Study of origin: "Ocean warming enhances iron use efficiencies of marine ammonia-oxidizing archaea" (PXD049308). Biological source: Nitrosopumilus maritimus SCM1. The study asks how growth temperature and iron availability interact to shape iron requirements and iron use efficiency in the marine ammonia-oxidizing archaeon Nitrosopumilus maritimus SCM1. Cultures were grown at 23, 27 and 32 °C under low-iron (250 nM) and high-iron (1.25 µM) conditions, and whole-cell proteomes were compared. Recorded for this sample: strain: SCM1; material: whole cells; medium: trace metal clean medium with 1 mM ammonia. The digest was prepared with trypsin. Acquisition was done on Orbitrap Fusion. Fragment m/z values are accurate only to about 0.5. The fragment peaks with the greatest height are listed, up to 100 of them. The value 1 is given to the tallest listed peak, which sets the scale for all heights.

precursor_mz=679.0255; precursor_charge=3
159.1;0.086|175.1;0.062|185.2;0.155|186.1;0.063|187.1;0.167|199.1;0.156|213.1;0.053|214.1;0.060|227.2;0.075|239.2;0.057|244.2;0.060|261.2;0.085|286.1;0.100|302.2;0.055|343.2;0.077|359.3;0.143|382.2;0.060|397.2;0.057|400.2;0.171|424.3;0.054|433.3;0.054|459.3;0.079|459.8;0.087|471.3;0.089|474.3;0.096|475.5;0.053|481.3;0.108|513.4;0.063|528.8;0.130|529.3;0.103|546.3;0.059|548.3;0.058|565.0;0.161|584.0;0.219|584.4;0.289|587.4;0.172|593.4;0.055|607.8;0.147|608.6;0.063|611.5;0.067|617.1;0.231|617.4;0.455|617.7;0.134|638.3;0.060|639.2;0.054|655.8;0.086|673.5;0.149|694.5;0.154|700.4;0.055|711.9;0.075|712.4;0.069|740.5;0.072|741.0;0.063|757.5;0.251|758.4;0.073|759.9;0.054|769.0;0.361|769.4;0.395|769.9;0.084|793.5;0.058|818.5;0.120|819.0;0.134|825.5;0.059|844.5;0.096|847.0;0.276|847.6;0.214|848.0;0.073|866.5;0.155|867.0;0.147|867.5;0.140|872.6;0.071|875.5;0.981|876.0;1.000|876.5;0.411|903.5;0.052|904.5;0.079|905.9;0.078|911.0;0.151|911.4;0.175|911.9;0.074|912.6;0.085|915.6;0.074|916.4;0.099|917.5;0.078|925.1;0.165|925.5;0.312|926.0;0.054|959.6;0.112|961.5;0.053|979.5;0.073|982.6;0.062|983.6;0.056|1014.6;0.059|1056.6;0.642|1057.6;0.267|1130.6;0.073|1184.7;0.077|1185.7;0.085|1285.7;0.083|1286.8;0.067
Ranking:
#1 ADVGGVGGHTKPSDGLLDAIR | 0.99
PTMs: none
Share of listed intensity explained: 43%
Bond coverage: 18 of 20
From protein: Fructose-1,6-bisphosphate aldolase/phosphatase (fbp, A9A3J9)
Protein's organism: Nitrosopumilus maritimus
Precursor neutral mass: 2034.055 Da
Order not shown by the fragments: A19-I20
Peaks accounted for: 875.5 y18++, 1056.6 y10, 617.4 y19+++, 769.0 y15++, 847.0 y17++, 1057.6 y10 isotope, 757.5 y7, 587.4 y5, 400.2 b5, 187.1 b2, 925.1 y19++, 565.0 y17+++, 359.3 y3, 528.8 y10++, 818.5 y16++, 959.6 y9, 481.3 b6-H2O or b11-H2O++, 286.1 b3, 474.3 y4, 471.3 a6, 159.1 a2, 1285.7 y12, 343.2 b4, 1184.7 y11, 711.9 y13++, 758.4 y7 isotope, 979.5 b11, 872.6 y8, 1286.8 y12 isotope, 982.6 y20++, 175.1 y1, 382.2 b5-H2O, 700.4 y6, 961.5 b11-H2O